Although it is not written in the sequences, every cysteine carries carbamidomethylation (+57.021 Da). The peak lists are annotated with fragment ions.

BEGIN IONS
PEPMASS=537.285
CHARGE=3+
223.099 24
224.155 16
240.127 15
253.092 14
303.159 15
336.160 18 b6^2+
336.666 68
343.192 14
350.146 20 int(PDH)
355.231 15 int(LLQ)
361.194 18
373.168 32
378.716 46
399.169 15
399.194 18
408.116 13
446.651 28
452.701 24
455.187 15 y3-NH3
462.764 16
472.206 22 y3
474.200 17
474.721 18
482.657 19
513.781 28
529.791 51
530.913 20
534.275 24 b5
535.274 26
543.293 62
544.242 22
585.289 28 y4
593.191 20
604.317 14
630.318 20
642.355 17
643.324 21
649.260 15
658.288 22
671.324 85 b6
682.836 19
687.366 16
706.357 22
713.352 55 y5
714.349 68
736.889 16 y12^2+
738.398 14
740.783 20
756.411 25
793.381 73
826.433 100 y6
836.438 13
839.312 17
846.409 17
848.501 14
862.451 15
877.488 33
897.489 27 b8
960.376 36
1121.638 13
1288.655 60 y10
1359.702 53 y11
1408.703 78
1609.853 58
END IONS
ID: HLAPDHLLQICHR
Confidence: 99%
Formula: C70H112N24O18S
Monoisotopic mass: 1608.8307 Da
Share of listed intensity explained: 29%
Bond coverage: 9 of 12
From protein: PH-interacting protein (PHIP, Q8WWQ0)
Taxon: Homo sapiens

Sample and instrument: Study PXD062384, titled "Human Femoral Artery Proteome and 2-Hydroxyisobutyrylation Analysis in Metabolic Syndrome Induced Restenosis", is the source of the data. Sample from Homo sapiens. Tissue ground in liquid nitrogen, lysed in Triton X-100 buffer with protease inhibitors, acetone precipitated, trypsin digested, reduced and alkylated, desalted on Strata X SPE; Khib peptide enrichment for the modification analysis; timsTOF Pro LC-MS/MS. Protease: trypsin. Spectra were acquired on timsTOF Pro. Where isotope peaks gave a fragment's charge, it was converted to its singly charged m/z.